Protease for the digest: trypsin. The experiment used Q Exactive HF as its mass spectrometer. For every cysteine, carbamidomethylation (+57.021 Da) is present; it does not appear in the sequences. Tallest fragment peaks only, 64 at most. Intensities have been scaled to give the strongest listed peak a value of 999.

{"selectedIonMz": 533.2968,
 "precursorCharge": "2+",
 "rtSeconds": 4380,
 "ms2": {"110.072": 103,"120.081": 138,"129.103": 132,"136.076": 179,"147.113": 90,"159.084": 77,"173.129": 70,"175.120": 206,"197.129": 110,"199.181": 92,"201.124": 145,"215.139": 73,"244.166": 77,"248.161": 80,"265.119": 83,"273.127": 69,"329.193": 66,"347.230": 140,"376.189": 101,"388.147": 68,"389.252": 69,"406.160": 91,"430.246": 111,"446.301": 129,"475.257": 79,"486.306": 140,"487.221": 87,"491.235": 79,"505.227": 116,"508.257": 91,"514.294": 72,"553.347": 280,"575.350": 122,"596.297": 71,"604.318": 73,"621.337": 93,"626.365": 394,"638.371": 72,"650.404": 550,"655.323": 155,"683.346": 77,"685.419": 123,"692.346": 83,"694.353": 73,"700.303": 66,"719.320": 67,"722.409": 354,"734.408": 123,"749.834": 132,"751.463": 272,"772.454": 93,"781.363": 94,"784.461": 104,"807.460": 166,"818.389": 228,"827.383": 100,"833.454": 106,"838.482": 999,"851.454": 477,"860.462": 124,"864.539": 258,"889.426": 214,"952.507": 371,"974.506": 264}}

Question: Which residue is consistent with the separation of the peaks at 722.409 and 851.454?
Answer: Gap 129.045: glutamate (E), residue mass 129.043.

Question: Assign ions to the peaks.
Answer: 147.113 [y1 +K] | 248.161 [y2 +T] | 347.230 [y3 +V] | 446.301 [y4 +V] | 575.350 [y5 +E] | 722.409 [y6 +F] | 851.454 [y7 +E] | 952.507 [y8 +T] | 215.139 [b2 +LT] | 129.103 [y1-H2O] | 833.454 [y7-H2O] | 197.129 [b2-H2O] | 376.189 [int FEV] | 406.160 [int EFE] | 475.257 [int FEVV] | 505.227 [int EFEV] | 120.081 [imm(F)]

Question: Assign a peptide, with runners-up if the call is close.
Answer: {"LTEFEVVTK": "confident, 99%"}

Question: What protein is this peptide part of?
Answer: Putative vacuolar protein sorting 16 (BN1205_011820, V4Z7C1, Toxoplasma gondii), residues 611 to 619.

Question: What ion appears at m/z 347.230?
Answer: Identity of m/z 347.230: y3 - the last 3 residues (VTK), charge 1+.

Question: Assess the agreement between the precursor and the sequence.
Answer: From the calculated m/z, 533.2950, an error of +3.4 ppm follows.

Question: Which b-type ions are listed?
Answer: b2.